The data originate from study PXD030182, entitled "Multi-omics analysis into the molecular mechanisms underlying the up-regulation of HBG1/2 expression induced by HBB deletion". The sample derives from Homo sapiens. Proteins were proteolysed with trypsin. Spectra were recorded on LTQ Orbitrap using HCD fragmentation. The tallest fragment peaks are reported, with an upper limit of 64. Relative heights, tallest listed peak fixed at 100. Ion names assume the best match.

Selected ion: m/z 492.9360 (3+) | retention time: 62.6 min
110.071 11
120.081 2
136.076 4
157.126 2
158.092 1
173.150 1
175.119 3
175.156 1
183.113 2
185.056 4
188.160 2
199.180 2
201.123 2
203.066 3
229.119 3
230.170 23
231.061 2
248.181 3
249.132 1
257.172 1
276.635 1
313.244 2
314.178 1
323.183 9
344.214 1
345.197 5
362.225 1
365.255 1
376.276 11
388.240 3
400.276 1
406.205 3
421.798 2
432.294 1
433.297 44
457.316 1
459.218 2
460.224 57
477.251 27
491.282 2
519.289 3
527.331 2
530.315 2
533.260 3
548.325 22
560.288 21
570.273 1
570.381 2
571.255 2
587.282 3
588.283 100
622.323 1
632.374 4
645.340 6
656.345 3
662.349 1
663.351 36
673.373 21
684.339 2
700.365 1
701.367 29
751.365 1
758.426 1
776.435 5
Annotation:
201.123: int(LD-CO)
203.066: int(DD-CO)
229.119: int(LD)
230.170: intact tag
231.061: int(DD)
345.197: b1
376.276: y1
433.297: y2
460.224: b2
530.315: y3-H2O
548.325: y3
560.288: a3
570.273: b3-H2O
571.255: b3-NH3
588.283: b3
645.340: y4-H2O
663.351: y4
673.373: a4
684.339: b4-NH3
701.367: b4
758.426: y5-H2O
776.435: y5
Best match: [TMT6plex]-DDQLLDDGK[TMT6plex]
Conf.: very high
Explained intensity: 76%; Bonds covered: 8 of 8; From protein: Elongin-B (ELOB, Q15370); Observed mass: 1475.786 Da